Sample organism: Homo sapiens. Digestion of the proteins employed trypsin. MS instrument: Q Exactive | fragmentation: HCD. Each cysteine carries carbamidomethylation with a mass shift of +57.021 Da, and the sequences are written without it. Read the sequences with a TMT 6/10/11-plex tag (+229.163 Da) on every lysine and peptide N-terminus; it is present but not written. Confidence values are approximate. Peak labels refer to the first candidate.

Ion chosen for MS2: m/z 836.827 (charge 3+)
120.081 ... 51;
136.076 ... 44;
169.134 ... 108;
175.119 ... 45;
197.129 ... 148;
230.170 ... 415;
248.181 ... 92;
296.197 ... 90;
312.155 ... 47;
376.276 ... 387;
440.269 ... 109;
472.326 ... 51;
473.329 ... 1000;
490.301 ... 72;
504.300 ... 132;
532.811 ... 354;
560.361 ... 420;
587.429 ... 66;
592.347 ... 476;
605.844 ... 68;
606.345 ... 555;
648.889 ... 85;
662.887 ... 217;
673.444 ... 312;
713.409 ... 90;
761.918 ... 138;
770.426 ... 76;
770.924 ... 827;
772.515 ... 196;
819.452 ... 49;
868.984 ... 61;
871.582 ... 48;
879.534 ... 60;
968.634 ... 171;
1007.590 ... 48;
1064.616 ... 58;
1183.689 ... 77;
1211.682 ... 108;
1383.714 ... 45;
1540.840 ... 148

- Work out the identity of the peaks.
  {"376.276": "y1", "473.329": "y2", "560.361": "y3", "673.444": "y4", "772.515": "y5", "871.582": "y6", "968.634": "y7", "587.429": "b1", "879.534": "b3", "440.269": "b3²⁺", "1007.590": "b4", "504.300": "b4²⁺", "1064.616": "b5", "532.811": "b5²⁺", "1211.682": "b6", "606.345": "b6²⁺", "662.887": "b7²⁺", "713.409": "b8²⁺", "1540.840": "b9", "770.924": "b9²⁺", "819.452": "b10²⁺", "868.984": "b11²⁺", "761.918": "b9-H2O²⁺", "1183.689": "a6", "169.134": "internal PV-CO", "197.129": "internal PV", "296.197": "internal PVV", "312.155": "internal DPV", "120.081": "imm F", "136.076": "imm Y", "230.170": "whole tag"}

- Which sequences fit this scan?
  * KYEQGFITDPVVLSPK 99%

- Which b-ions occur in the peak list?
  b1, b3, b4, b5, b6, b7, b8, b9, b10 and b11.

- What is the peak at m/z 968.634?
  The ion observed at m/z 968.634 is y7. It represents the last 7 residues (PVVLSPK), charge 1+.

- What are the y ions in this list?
  y1, y2, y3, y4, y5, y6 and y7.

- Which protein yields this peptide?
  Inosine-5'-monophosphate dehydrogenase 2 (IMPDH2, P12268), residues 109 to 124.